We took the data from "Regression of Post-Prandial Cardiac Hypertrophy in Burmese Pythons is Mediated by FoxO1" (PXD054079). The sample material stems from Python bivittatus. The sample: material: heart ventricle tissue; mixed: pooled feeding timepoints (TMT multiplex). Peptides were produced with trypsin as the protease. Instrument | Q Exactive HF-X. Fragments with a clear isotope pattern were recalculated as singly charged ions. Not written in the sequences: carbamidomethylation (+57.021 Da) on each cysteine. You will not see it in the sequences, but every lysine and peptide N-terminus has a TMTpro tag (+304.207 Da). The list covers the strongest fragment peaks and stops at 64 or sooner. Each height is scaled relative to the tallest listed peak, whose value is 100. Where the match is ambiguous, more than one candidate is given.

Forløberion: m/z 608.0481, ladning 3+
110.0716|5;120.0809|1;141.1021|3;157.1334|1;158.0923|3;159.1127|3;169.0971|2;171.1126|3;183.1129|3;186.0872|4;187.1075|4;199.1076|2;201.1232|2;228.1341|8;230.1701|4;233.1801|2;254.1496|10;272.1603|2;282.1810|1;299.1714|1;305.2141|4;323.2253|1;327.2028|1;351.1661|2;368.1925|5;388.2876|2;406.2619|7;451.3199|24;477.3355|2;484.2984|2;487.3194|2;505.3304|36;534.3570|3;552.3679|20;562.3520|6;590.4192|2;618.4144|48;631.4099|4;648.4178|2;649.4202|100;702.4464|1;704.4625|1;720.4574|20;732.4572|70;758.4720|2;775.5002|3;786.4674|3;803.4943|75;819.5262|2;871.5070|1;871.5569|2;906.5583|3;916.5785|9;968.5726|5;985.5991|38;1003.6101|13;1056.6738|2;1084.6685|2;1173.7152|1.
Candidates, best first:
1) TVINALSVAPTK	99%
Precursor mass error: +0.2 ppm | Backbone bonds with an ion: 11 of 11 | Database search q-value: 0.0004 | Organism: Python bivittatus | Precursor neutral mass: 1821.122 Da | Order not shown by the fragments: none
Matched peaks: 141.1021 int AP-CO; 158.0923 int NA-CO; 159.1127 int SV-CO; 169.0971 int AP; 171.1126 int VA; 183.1129 int LS-H2O; 186.0872 int NA; 187.1075 int SV; 199.1076 int PT; 201.1232 int LS; 228.1341 int IN; 254.1496 int ALS-H2O; 272.1603 int ALS; 299.1714 int INA; 305.2141 cleaved tag; 327.2028 int VIN; 406.2619 b1+; 451.3199 y1+; 477.3355 a2+; 487.3194 b2-H2O+; 505.3304 b2+; 534.3570 y2-H2O+; 552.3679 y2+; 590.4192 a3+; 618.4144 b3+; 631.4099 y3-H2O+; 649.4202 y3+; 702.4464 y4-H2O+; 704.4625 a4+; 720.4574 y4+; 732.4572 b4+; 775.5002 a5+; 786.4674 b5-NH3+; 803.4943 b5+; 819.5262 y5+; 906.5583 y6+; 916.5785 b6+; 985.5991 b7-H2O+; 1003.6101 b7+; 1084.6685 b8-H2O+; 1173.7152 b9+